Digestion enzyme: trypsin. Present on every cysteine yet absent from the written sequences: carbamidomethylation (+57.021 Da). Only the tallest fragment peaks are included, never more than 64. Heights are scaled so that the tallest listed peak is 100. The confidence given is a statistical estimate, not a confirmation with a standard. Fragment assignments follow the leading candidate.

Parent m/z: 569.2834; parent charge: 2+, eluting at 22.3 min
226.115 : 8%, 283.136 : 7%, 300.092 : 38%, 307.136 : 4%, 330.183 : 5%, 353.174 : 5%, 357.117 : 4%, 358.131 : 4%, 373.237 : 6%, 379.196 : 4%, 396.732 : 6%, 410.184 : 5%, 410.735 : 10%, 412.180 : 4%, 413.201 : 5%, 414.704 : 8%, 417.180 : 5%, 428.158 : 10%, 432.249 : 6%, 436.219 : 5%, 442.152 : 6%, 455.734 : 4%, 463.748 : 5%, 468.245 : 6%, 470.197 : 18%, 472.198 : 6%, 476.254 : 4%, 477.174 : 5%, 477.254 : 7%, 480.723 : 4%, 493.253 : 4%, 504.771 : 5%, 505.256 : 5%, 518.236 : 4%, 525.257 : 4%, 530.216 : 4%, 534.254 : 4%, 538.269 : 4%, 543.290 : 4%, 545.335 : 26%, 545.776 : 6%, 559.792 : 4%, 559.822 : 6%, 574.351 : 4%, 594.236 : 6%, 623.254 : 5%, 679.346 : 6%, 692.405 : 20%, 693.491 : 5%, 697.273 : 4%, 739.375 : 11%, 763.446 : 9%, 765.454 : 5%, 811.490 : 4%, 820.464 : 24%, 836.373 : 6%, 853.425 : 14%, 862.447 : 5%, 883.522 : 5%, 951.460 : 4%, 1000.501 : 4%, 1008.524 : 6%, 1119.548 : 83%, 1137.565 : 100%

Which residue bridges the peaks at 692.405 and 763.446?
The step is 71.041; alanine (A) has residue mass 71.037 and matches it.

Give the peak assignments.
432.249,y3 +EKR
545.335,y4 +L
692.405,y5 +F
763.446,y6 +A
820.464,y7 +G
410.735,y7 2+
476.254,y8 2+ +M
1008.524,y9 +G
504.771,y9 2+
357.117,b4-H2O
428.158,b5-H2O
1137.565,p

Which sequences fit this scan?
EGMGAFLEKR - very high

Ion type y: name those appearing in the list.
y3, y4, y5, y6, y7, y8 and y9.

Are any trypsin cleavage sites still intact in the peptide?
Cleavage did not occur after K9; the total is 1.

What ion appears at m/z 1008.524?
m/z 1008.524 represents y9, namely the last 9 residues (GMGAFLEKR), charge 1+.